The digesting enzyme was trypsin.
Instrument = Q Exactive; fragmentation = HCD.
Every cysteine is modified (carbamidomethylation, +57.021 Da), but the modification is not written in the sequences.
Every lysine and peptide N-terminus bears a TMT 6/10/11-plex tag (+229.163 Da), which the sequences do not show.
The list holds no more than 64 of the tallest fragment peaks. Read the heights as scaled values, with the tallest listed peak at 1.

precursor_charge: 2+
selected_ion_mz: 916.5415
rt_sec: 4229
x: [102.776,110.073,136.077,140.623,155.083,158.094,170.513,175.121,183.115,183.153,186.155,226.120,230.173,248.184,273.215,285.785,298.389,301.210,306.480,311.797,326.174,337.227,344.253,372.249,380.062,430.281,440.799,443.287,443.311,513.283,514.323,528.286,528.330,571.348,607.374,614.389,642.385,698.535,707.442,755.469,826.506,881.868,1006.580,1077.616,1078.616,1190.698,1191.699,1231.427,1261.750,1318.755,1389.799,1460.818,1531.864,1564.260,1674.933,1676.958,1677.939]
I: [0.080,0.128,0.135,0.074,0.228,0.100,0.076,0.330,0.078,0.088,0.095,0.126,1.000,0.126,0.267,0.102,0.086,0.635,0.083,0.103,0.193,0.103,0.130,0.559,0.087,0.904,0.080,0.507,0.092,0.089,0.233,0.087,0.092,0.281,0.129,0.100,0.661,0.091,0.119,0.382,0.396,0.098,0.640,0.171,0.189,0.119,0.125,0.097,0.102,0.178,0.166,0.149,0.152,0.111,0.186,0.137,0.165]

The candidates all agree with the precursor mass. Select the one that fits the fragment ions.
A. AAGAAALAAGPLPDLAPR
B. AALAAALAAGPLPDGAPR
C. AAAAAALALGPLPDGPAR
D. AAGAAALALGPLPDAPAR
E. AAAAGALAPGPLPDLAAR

Select E (AAAAGALAPGPLPDLAAR). Matching the b and y ions to the spectrum gives 13 for A, 5 for B, 9 for C, 13 for D and 15 for E.

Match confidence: very high, 99%
Fragment assignments: 155.08 [int PG], 158.09 [y1-NH3], 175.12 [y1], 226.12 [int APG], 230.17 [whole tag], 273.22 [a1], 301.21 [b1], 326.17 [int LPD], 344.25 [a2], 372.25 [b2], 430.28 [y4], 443.29 [b3], 514.32 [b4], 528.29 [y5-NH3], 571.35 [b5], 614.39 [a6], 642.39 [b6], 755.47 [b7], 826.51 [b8], 1006.58 [y10], 1261.75 [y13], 1318.76 [y14], 1389.80 [y15], 1531.86 [y17]